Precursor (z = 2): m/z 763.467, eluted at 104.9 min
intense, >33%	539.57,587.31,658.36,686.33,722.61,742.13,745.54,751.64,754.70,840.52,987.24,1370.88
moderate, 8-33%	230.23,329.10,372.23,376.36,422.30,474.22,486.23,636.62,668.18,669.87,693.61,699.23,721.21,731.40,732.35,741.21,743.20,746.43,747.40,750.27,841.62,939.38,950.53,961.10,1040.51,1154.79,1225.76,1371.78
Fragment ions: [(840.52, "y8"), (939.38, "y9"), (1040.51, "y10"), (1154.79, "y11"), (1225.76, "y12"), (372.23, "b2"), (486.23, "b3"), (587.31, "b4"), (686.33, "b5"), (668.18, "b5-H2O"), (658.36, "a5"), (754.70, "prec-H2O++"), (841.62, "y8 isotope")]
Call: (+229.16)-AANTVPAAVTLLR (secure, 99%)
Modifications: a TMT 6/10/11-plex tag on the N-terminus | Matched intensity: 44% | Cleavages seen: 5 of 12 | Protein: Proteasome-associated protein ECM29 (PAPYR_4887, A0ABQ8UJV9) | Position in protein: 327-339 | Observed mass: 1524.919 Da | Order not fixed by the main ion series: P6-R13

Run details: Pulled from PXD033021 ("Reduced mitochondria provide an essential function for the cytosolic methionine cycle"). The sample was sourced from Paratrimastix pyriformis. Protease for the digest: trypsin. Mass spectrometer: Orbitrap Fusion. Fragmentation method: CID. Fragment m/z values are accurate only to about 0.5.